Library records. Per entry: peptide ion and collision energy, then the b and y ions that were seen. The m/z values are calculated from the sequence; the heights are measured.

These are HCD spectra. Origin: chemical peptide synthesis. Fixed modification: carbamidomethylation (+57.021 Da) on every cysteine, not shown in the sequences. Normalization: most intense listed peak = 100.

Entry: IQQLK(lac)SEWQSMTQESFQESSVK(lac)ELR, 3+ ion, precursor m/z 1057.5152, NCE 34
890.4942 [100.0] "y7+"
1147.5953 [80.0] "y9+"
1019.5367 [73.8] "y8+"
370.2085 [73.0] "b3+"
617.3617 [69.5] "y4+"
1381.6958 [66.9] "y11+"
175.1190 [62.2] "y1+"
242.1499 [56.6] "b2+"
1294.6637 [51.5] "y10+"
417.2456 [44.5] "y3+"
803.4622 [43.8] "y6+"
1510.7384 [42.7] "y12+"
288.2030 [40.9] "y2+"
683.4086 [28.6] "b5+"
483.2926 [24.8] "b4+"
716.4301 [23.1] "y5+"
1085.5626 [11.8] "b8+"
1739.8446 [11.8] "y14+"
899.4833 [10.2] "b7+"
1638.7970 [8.5] "y13+"
716.3505 [7.5] "b11++"

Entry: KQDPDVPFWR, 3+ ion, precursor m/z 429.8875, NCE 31
605.3195 [100.0] "y4+"
584.2675 [77.5] "b5+"
683.3359 [44.4] "b6+"
303.1634 [43.9] "y4++"
508.2667 [31.4] "y3+"
175.1190 [24.5] "y1+"
361.1983 [20.1] "y2+"
372.1878 [18.8] "b3+"
257.1608 [3.7] "b2+"
704.3879 [3.4] "y5+"
292.6374 [2.3] "b5++"
469.2405 [2.2] "b4+"
390.6980 [1.6] "b7++"
235.1239 [1.3] "b4++"
819.4148 [0.2] "y6+"
916.4676 [0.2] "y7+"
516.2509 [0.2] "y8++"

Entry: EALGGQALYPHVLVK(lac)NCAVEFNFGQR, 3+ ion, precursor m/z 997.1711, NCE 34
201.0870 [100.0] "b2+"
897.4213 [66.9] "y7+"
314.1711 [57.4] "b3+"
996.4897 [54.8] "y8+"
175.1190 [45.2] "y1+"
768.3787 [39.9] "y6+"
1067.5269 [38.2] "y9+"
1227.5575 [20.7] "y10+"
360.1990 [19.3] "y3+"
303.1775 [17.5] "y2+"
621.3104 [15.4] "y5+"
254.1373 [13.1] "y4++"

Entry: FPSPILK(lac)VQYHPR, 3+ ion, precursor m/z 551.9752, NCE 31
799.4210 [100.0] "y6+"
700.3525 [79.7] "y5+"
175.1190 [74.7] "y1+"
400.2141 [70.0] "y6++"
705.3986 [60.9] "y11++"
661.8826 [57.5] "y10++"
572.2939 [48.5] "y4+"
245.1284 [46.8] "b2+"
999.5370 [46.8] "y7+"
613.3562 [42.9] "y9++"
556.8142 [42.8] "y8++"
1112.6211 [41.7] "y8+"
428.2524 [40.2] "b7++"
429.2133 [33.7] "b4+"
332.1605 [32.0] "b3+"
409.2306 [29.1] "y3+"
753.9250 [16.1] "y12++"
205.1190 [12.9] "y3++"
855.4974 [6.7] "b7+"
541.8159 [5.4] "b9++"
1225.7052 [3.7] "y9+"
655.3813 [3.0] "b6+"

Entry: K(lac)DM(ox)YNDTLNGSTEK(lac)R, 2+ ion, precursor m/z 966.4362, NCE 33
863.4218 [100.0] "y7+"
749.3788 [78.8] "y6+"
463.1857 [66.0] "b3+"
1077.5535 [60.8] "y9+"
976.5058 [53.4] "y8+"
175.1190 [52.0] "y1+"
1306.6233 [45.0] "y11+"
1192.5804 [44.5] "y10+"
316.1503 [43.7] "b2+"
375.2350 [35.3] "y2+"
1469.6866 [34.8] "y12+"
605.3253 [16.2] "y4+"
692.3574 [16.1] "y5+"
432.2145 [9.6] "y7++"

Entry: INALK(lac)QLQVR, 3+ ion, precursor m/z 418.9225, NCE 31
402.2459 [100.0] "y3+"
299.1714 [84.6] "b3+"
515.3300 [75.5] "y4+"
643.3886 [49.0] "y5+"
175.1190 [46.8] "y1+"
228.1343 [43.8] "b2+"
274.1874 [32.5] "y2+"
412.2554 [20.7] "b4+"
740.4301 [15.8] "b6+"
612.3715 [14.8] "b5+"
843.5047 [14.6] "y6+"
422.2560 [13.5] "y6++"
306.6894 [13.4] "b5++"
956.5887 [7.2] "y7+"
478.7980 [5.7] "y7++"
370.7187 [5.1] "b6++"
258.1686 [4.8] "y4++"
514.3166 [4.2] "y8++"
201.6266 [1.4] "y3++"
853.5142 [1.0] "b7+"
427.2607 [0.5] "b7++"
1027.6259 [0.4] "y8+"

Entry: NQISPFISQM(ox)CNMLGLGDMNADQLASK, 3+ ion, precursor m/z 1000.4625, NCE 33
1149.5205 [100.0] "y11+"
243.1088 [88.5] "b2+"
1319.6260 [72.4] "y13+"
356.1928 [47.7] "b3+"
443.2249 [35.7] "b4+"
800.4301 [34.1] "b7+"
977.4720 [24.6] "y9+"
234.1448 [23.8] "y2+"
1432.7101 [23.3] "y14+"
1092.4990 [23.0] "y10+"
661.3515 [22.4] "y6+"
846.4316 [21.2] "y8+"
732.3887 [21.2] "y7+"
305.1819 [20.0] "y3+"
546.3246 [18.8] "y5+"
418.2660 [16.6] "y4+"
147.1128 [14.2] "y1+"
1262.6045 [11.8] "y12+"
687.3461 [9.9] "b6+"
1015.5208 [7.2] "b9+"

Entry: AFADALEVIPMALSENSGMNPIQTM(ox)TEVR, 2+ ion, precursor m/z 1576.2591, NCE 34
718.3406 [100.0] "b7+"
817.4091 [91.2] "b8+"
405.1768 [66.1] "b4+"
476.2140 [54.0] "b5+"
1027.5459 [52.9] "b10+"
589.2980 [50.5] "b6+"
1090.5562 [43.6] "y9+"
175.1190 [38.6] "y1+"
752.3607 [32.3] "y6+"
274.1874 [30.4] "y2+"
880.4193 [24.2] "y7+"
219.1128 [22.5] "b2+"
403.2299 [21.7] "y3+"
290.1499 [17.8] "b3+"
651.3130 [16.5] "y5+"
930.4931 [15.1] "b9+"
504.2776 [14.6] "y4+"
1593.7360 [13.9] "y14+"
1392.6610 [13.3] "y12+"